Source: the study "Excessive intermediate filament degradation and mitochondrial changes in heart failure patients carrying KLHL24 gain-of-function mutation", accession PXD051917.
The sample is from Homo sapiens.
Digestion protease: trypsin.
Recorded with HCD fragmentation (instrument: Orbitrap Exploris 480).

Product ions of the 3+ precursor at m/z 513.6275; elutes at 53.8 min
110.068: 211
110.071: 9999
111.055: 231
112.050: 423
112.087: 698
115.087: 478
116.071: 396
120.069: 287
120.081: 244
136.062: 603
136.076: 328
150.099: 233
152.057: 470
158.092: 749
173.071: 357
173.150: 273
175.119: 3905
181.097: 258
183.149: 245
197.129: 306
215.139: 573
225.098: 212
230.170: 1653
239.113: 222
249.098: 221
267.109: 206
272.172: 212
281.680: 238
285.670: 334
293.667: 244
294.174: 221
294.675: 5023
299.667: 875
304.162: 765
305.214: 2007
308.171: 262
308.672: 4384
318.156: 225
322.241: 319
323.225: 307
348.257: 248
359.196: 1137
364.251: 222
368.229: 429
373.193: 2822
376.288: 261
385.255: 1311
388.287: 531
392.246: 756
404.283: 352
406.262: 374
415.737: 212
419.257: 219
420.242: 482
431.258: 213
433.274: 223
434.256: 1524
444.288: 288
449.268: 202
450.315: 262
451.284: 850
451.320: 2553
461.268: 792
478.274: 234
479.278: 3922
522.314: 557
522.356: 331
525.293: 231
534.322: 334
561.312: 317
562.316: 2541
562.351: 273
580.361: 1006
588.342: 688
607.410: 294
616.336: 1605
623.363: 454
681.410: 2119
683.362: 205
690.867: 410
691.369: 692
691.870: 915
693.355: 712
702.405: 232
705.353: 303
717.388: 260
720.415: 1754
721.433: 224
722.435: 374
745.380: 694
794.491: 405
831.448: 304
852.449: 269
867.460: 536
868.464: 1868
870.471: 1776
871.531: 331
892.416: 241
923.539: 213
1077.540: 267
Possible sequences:
1. [TMTpro]-SSHEITEK[TMTpro], 0.99
Mods: a TMTpro tag on the N-terminus and a TMTpro tag on K8; Theoretical neutral mass: 1537.8597 Da; Error: +0.6 ppm; Cleavages seen: 7 of 7; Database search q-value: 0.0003; Protein: Remodeling and spacing factor 1 (RSF1, Q96T23); Neutral mass: 1537.861 Da; Residues the ladder does not order: none
Ions assigned: 110.07 (Imm-H), 197.13 (int IT-H2O), 215.14 (int IT), 225.10 (int SH), 239.11 (int HE-CO), 249.10 (int HE-H2O), 267.11 (int HE), 281.68 (y2-H2O++), 299.67 (b3-H2O++), 305.21 (whole tag), 308.67 (b3++), 364.25 (a1+), 373.19 (b4++), 392.25 (b1+), 451.28 (a2+), 451.32 (y1+), 461.27 (b2-H2O+), 479.28 (b2+), 562.35 (y2-H2O+), 580.36 (y2+), 588.34 (a3+), 616.34 (b3+), 681.41 (y3+), 717.39 (a4+), 745.38 (b4+), 794.49 (y4+), 923.54 (y5+)